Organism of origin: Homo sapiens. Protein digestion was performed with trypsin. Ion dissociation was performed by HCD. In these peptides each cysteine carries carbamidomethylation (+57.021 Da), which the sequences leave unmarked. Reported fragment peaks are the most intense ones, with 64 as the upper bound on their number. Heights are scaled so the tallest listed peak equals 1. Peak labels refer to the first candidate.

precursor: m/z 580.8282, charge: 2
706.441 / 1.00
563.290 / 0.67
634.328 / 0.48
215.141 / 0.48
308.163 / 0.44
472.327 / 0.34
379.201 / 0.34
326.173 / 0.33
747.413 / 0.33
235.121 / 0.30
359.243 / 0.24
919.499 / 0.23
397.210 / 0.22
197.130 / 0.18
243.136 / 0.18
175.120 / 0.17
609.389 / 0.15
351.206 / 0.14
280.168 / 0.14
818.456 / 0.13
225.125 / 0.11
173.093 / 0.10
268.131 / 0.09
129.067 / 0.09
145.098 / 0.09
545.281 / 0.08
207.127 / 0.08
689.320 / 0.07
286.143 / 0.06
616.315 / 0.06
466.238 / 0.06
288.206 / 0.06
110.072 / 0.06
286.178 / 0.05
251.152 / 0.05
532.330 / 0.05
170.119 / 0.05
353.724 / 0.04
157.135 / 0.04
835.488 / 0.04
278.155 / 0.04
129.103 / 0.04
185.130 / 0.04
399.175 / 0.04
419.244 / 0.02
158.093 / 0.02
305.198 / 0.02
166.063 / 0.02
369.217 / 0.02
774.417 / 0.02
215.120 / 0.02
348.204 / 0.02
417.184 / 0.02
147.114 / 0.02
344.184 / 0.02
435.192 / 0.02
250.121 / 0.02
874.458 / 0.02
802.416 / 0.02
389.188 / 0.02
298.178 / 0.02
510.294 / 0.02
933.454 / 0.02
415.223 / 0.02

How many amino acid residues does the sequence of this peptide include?
Peptide length = 10 residues.

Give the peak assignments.
m/z 175.120: y(1)+ +R
m/z 288.206: y(2)+ +L
m/z 359.243: y(3)+ +A
m/z 472.327: y(4)+ +L
m/z 609.389: y(5)+ +H
m/z 305.198: y(5)++
m/z 706.441: y(6)+ +P
m/z 353.724: y(6)++
m/z 835.488: y(7)+ +E
m/z 326.173: b(3)+ +[-17.0265]-QTL
m/z 802.416: b(7)+
m/z 158.093: y(1)-NH3+
m/z 818.456: y(7)-NH3+
m/z 308.163: b(3)-H2O+
m/z 298.178: a(3)+
m/z 774.417: a(7)+
m/z 344.184: int TLE
m/z 348.204: int PHL
m/z 419.244: int PHLA
m/z 532.330: int PHLAL
m/z 110.072: immonium H

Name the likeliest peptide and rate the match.
[-17.0265]-QTLEPHLALR
Reliability: 0.95

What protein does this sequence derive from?
Activin receptor type-1-like (ACVRL1, P37023), residues 292 to 301.

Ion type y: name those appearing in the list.
y1, y2, y3, y4, y5, y6 and y7.